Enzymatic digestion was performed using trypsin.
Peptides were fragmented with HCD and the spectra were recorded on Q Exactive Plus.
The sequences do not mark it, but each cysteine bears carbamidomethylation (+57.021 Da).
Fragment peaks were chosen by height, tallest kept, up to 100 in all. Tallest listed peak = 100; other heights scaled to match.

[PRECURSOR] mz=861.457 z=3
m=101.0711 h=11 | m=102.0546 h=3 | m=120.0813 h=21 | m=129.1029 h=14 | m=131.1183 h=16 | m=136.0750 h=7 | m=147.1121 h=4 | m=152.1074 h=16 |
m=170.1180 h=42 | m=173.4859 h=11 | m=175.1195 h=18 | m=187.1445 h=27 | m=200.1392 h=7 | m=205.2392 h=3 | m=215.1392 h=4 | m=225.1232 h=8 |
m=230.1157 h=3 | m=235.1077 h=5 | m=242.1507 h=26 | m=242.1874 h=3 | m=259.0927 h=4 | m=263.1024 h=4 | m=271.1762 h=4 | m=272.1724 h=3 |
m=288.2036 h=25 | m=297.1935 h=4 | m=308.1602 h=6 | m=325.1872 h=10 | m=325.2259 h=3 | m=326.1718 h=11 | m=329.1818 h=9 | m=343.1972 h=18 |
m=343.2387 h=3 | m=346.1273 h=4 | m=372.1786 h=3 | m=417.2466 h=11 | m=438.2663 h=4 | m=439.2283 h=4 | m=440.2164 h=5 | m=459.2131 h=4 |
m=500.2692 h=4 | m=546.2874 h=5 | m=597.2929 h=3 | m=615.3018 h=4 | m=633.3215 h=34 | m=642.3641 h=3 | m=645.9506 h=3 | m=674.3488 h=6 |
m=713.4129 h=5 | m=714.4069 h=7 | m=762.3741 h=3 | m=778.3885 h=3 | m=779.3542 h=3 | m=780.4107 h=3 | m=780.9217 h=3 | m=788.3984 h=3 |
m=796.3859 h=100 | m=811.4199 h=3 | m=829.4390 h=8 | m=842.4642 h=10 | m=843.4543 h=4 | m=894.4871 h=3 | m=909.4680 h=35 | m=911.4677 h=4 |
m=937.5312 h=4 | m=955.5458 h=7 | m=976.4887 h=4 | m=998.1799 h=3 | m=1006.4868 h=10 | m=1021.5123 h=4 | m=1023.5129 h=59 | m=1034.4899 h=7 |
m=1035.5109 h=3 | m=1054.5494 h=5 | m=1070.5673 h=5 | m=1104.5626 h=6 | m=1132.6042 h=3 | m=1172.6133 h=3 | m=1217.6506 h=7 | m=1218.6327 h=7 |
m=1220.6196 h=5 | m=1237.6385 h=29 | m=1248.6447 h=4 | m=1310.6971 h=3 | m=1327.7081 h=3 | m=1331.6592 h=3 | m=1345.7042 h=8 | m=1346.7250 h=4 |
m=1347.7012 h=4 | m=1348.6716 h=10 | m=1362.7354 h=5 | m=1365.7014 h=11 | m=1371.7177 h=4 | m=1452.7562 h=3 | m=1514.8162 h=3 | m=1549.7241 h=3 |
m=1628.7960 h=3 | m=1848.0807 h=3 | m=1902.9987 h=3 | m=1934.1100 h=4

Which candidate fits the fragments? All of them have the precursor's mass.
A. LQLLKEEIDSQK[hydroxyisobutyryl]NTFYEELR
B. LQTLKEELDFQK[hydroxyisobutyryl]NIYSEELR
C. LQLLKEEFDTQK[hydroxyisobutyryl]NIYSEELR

Candidate B.

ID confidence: 0.90
Ion assignments: 796.3859: y6, 1023.5129: y8, 909.4680: y7, 633.3215: y5, 1237.6385: y9, 187.1445: internal TL-CO, 242.1507: b2, 288.2036: y2, 120.0813: F immonium, 175.1195: y1, 343.1972: b3, 101.0711: Q immonium, 417.2466: y3, 1365.7014: y10, 326.1718: b3-NH3, 842.4642: b7, 325.1872: b3-H2O, 1006.4868: y8-NH3, 1348.6716: y10-NH3, 329.1818: internal K[hydroxyisobutyryl]N, 225.1232: b2-NH3, 1345.7042: b11, 955.5458: b8, 136.0750: Y immonium, 1217.6506: b10, 308.1602: y5-H2O 2+, 674.3488: y10-H2O 2+, 235.1077: internal DF-CO, 546.2874: y4, 1220.6196: y9-NH3, 713.4129: b6, 1070.5673: b9, 259.0927: internal EE, 263.1024: internal DF, 346.1273: internal SEE, 215.1392: internal TL, 500.2692: internal LKEE, 438.2663: b4-H2O, 459.2131: internal SEEL, 937.5312: b8-H2O, 1347.7012: y10-H2O, 271.1762: y2-NH3, 230.1157: internal QT, 372.1786: internal EEL, 102.0546: E immonium, 242.1874: internal LK, 779.3542: y6-NH3